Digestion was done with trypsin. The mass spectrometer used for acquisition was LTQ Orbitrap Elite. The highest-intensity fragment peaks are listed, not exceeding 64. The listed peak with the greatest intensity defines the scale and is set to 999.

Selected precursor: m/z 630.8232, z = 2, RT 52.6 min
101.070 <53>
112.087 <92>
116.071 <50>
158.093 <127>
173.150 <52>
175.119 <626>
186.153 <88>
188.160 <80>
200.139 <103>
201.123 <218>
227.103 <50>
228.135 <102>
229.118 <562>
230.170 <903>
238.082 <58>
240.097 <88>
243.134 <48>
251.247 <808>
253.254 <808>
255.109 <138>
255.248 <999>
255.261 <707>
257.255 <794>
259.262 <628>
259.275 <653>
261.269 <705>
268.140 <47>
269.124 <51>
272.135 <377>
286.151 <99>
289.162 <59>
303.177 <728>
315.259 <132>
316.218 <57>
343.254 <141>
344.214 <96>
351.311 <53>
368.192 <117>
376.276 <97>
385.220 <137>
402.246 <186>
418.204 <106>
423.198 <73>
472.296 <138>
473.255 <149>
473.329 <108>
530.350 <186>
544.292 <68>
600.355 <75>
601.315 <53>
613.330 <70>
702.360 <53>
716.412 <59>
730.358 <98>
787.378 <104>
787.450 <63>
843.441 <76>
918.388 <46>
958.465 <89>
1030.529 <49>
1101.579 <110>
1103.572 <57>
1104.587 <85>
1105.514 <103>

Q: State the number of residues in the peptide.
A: 8 amino acid residues.

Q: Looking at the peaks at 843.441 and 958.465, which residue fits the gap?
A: Taking the difference yields 115.024, in agreement with aspartate (D), residue mass 115.027.

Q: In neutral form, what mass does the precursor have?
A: 1259.632 Da = 2 × (m/z − 1.00728).

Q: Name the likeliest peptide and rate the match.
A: (+229.16)-LEQQDDQR
How sure: very strong, 99%
Also possible: none in contention

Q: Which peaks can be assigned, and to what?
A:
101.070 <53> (imm Q)
112.087 <92> (imm R-NH3)
116.071 <50> (?)
158.093 <127> (y1-NH3)
173.150 <52> (?)
175.119 <626> (y1)
186.153 <88> (?)
188.160 <80> (?)
200.139 <103> (?)
201.123 <218> (?)
227.103 <50> (?)
228.135 <102> (?)
229.118 <562> (?)
230.170 <903> (whole tag)
238.082 <58> (?)
240.097 <88> (?)
243.134 <48> (?)
251.247 <808> (?)
253.254 <808> (?)
255.109 <138> (?)
255.248 <999> (?)
255.261 <707> (?)
257.255 <794> (?)
259.262 <628> (?)
259.275 <653> (?)
261.269 <705> (?)
268.140 <47> (?)
269.124 <51> (?)
272.135 <377> (?)
286.151 <99> (y2-NH3)
289.162 <59> (?)
303.177 <728> (y2)
315.259 <132> (a1)
316.218 <57> (?)
343.254 <141> (b1)
344.214 <96> (?)
351.311 <53> (?)
368.192 <117> (?)
376.276 <97> (?)
385.220 <137> (?)
402.246 <186> (?)
418.204 <106> (y3)
423.198 <73> (?)
472.296 <138> (b2)
473.255 <149> (?)
473.329 <108> (?)
530.350 <186> (?)
544.292 <68> (?)
600.355 <75> (b3)
601.315 <53> (?)
613.330 <70> (?)
702.360 <53> (?)
716.412 <59> (?)
730.358 <98> (?)
787.378 <104> (?)
787.450 <63> (?)
843.441 <76> (b5)
918.388 <46> (y7)
958.465 <89> (b6)
1030.529 <49> (?)
1101.579 <110> (?)
1103.572 <57> (?)
1104.587 <85> (?)
1105.514 <103> (?)

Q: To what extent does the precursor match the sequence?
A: The deviation from the calculated m/z of 630.8227 is +0.8 ppm.

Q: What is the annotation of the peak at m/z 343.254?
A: That's b1 at m/z 343.254, in other words the first residue (L), charge 1+.

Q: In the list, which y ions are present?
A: y1, y2, y3 and y7.

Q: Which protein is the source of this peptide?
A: Ig-like domain-containing protein (MGAL_10B070272, A0A8B6DS29), residues 289 to 296 (not unique: other genes encoding it, 3).